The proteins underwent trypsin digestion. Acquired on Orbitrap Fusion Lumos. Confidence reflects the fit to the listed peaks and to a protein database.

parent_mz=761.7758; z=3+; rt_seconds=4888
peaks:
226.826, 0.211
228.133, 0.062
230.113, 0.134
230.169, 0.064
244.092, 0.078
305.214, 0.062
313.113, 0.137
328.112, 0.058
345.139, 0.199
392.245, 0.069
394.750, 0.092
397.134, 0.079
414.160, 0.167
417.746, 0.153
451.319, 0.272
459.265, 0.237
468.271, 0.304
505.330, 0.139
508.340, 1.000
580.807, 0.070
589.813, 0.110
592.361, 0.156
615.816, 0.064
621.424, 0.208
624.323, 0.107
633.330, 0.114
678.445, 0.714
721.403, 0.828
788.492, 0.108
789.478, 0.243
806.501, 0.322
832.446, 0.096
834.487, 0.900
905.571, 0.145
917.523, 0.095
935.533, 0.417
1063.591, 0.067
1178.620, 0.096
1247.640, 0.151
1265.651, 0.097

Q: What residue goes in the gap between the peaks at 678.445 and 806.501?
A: The difference is 128.056, which corresponds to glutamine (Q), residue mass 128.059.

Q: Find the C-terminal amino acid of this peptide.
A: It is lysine (K).

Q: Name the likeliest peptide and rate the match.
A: (+304.21)-SISEITQDSLVQGLGK(+304.21)
Probability: 99%

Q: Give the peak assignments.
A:
451.319  y(1)
508.340  y(2)
621.424  y(3)
678.445  y(4)
806.501  y(5)
905.571  y(6)
392.245  b(1)
505.330  b(2)
592.361  b(3)
721.403  b(4)
834.487  b(5)
935.533  b(6)
1063.591  b(7)
1178.620  b(8)
1265.651  b(9)
789.478  y(5)-17
917.523  b(6)-18
1247.640  b(9)-18
228.133  internal-VQ
230.113  internal-TQ
244.092  internal-QD
345.139  internal-TQD
305.214  tag ion

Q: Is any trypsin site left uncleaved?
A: No, none.

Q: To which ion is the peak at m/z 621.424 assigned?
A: Ion: y(3). m/z: 621.424. Corresponds to the last 3 residues (LGK), charge 1+.

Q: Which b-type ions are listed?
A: b1, b2, b3, b4, b5, b6, b7, b8 and b9.

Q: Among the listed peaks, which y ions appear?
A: y1, y2, y3, y4, y5 and y6.